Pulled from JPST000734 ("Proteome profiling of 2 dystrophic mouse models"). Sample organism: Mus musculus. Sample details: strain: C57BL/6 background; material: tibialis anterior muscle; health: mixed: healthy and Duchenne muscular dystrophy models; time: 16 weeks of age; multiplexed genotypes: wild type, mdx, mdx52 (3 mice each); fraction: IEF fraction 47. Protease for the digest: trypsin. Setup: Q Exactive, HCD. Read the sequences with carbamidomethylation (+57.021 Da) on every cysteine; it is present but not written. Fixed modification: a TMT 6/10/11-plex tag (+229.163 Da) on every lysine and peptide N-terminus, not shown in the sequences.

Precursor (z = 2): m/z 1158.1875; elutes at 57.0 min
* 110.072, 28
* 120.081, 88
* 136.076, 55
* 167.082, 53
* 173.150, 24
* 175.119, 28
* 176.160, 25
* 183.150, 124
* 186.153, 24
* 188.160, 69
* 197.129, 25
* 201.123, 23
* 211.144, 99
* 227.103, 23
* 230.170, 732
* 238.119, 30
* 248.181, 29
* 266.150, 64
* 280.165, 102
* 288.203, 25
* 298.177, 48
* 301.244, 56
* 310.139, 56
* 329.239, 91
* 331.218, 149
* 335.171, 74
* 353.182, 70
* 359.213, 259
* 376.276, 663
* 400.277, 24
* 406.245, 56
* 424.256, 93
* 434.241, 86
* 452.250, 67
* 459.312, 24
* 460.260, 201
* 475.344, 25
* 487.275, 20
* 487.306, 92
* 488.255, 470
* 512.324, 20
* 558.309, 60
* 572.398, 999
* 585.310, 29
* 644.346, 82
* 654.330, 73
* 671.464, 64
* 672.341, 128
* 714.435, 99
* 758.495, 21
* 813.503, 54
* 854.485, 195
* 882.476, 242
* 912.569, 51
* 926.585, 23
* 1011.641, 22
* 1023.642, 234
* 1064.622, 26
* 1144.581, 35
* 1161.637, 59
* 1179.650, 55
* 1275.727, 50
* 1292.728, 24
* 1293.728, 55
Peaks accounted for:
183.150: PL-CO internal
197.129: VP internal
201.123: LS internal
211.144: PL internal
227.103: EP internal
230.170: tag ion
266.150: PPA internal
280.165: SPL-H2O internal
298.177: SPL internal
331.218: a1
353.182: PPAS internal
359.213: b1
376.276: y1
452.250: PPASV internal
460.260: a2
475.344: y2
488.255: b2
572.398: y3
585.310: b3
644.346: a4
654.330: b4-H2O
671.464: y4
672.341: b4
758.495: y5
854.485: a6
882.476: b6
926.585: y7
1023.642: y8
1161.637: b9-H2O
1179.650: b9
1292.728: b10
Peptide candidates:
- EEPSPLPLSLPPASVPVK (99%)
Cleavages seen: 13 of 17
Organism: Mus musculus
Measured neutral mass: 2314.360 Da
Residues whose order the peaks leave open: P5-L6, P7-S9, P12-A13